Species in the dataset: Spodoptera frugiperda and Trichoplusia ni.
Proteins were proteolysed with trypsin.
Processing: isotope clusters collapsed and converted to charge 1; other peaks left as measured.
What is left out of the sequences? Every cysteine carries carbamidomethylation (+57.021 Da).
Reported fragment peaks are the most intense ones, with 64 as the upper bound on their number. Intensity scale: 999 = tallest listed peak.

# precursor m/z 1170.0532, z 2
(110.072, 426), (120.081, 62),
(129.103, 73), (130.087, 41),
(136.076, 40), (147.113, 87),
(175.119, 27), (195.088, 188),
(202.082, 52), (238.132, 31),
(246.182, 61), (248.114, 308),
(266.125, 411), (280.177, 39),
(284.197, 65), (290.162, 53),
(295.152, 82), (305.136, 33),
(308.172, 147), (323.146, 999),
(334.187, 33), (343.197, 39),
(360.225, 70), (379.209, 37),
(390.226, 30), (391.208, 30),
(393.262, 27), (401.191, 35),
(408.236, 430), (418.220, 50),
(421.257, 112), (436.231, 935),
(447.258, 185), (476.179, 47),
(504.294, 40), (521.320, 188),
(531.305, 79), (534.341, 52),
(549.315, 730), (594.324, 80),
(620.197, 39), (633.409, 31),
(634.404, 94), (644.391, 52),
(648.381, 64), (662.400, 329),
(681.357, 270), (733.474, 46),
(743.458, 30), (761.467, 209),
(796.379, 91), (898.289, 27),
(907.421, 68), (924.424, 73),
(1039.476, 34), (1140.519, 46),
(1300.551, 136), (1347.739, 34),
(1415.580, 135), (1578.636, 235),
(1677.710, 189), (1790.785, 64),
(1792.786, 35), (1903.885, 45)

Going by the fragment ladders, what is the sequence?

Precursor m/z 1170.0532, charge 2+, neutral mass 2338.092 Da.

From the C-terminus, the y series, with water plus one proton (19.018) as its origin:
y1 147.113: +128.095 = K
y2 246.182: +99.069 = V
y3 360.225: +114.043 = N
y4 447.258: +87.033 = S
y5 594.324: +147.066 = F
y6 681.357: +87.033 = S
y7 796.379: +115.022 = D
y9 1039.476: +243.097 = a gap that may be D + Q, or E + N, or G + W (this step gives no order)
y10 1140.519: +101.043 = T
y11 1300.551: +160.032 = C(+57.02)
y12 1415.580: +115.029 = D
y13 1578.636: +163.056 = Y
y14 1677.710: +99.074 = V
y15 1790.785: +113.075 = L/I
y16 1903.885: +113.100 = L/I
From the last y ion up to MH+: 435.21 = a gap (residues unknown)

The b ions, taken from the N-terminus, build up from a proton (1.007):
b ion 266.125: +265.118 = a gap that may be H + Q (this step gives no order)
b ion 323.146: +57.021 = G
b ion 436.231: +113.085 = L/I
b ion 549.315: +113.084 = L/I
b ion 662.400: +113.085 = L/I
b ion 761.467: +99.067 = V

What the steps support is [265.118 Da]GLLLVYDCT[243.097 Da]DSFSNVK; they leave the rest open. L = Leu or Ile.

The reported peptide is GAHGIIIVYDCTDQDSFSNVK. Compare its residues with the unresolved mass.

265.118: GAH, 265.117 by calculation
243.097: DQ, 243.086 by calculation
Total: 2338.090 Da calculated, 2338.092 Da from the precursor.

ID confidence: 0.99
Peak annotations: y1 +K (147.113) | y2 +V (246.182) | y3 +N (360.225) | y4 +S (447.258) | y5 +F (594.324) | y6 +S (681.357) | y7 +D (796.379) | y9 +DQ (1039.476) | y10 +T (1140.519) | y11 +C (1300.551) | y12 +D (1415.580) | y13 +Y (1578.636) | y14 +V (1677.710) | y15 +I (1790.785) | y16 +I (1903.885) | b3 +GAH (266.125) | b4 +G (323.146) | b5 +I (436.231) | b6 +I (549.315) | b7 +I (662.400) | b8 +V (761.467) | y1-18 (129.103) | y1-17 (130.087) | y3-17 (343.197) | y8-17 (907.421) | b3-18 (248.114) | b4-18 (305.136) | b5-18 (418.220) | b6-18 (531.305) | b7-18 (644.391) | b8-18 (743.458) | a3 (238.132) | a4 (295.152) | a5 (408.236) | a6 (521.320) | a7 (634.404) | a8 (733.474) | int HG (195.088) | int SN (202.082) | int GII (284.197) | int HGI (308.172) | int AHGI (379.209) | int HGII (421.257) | imm(H) (110.072) | imm(F) (120.081) | imm(Y) (136.076)